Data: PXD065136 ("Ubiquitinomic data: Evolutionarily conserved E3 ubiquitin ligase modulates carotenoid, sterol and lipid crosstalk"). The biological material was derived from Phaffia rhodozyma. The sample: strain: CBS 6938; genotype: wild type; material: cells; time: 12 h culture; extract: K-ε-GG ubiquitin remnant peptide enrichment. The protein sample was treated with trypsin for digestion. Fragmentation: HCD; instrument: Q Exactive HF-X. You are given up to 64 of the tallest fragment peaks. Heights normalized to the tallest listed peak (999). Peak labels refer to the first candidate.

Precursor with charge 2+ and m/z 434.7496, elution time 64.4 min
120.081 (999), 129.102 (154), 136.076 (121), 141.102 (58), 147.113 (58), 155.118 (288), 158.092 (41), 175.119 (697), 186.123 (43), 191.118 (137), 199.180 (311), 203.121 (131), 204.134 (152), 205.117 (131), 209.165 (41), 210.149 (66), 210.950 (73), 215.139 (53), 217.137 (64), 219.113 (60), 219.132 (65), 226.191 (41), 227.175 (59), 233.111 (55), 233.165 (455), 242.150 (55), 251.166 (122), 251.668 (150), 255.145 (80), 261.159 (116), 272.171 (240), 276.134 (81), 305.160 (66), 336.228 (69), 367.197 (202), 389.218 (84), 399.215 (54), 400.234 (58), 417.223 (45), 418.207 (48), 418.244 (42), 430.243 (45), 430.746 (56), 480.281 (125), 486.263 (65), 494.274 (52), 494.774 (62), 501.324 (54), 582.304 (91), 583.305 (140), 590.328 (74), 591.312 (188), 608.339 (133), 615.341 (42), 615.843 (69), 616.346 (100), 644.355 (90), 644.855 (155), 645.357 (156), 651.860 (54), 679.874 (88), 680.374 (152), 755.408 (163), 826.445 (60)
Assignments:
y1+ +K 147.113
y2+ +G 204.134
y3+ +Y 367.197
y4+ +L 480.281
y5+ +Q 608.339
y6+ +F 755.408
b2+ +LF 261.159
b3+ +Q 389.218
y1-H2O+ 129.102
y2-H2O+ 186.123
y5-NH3+ 591.312
a2+ 233.165
imm F 120.081
imm Y 136.076
Leading candidate: LFQLYGK (prob. 99%)
Modifications: none
Theoretical neutral mass: 867.4854 Da
Error: -0.9 ppm
Matched intensity: 37%
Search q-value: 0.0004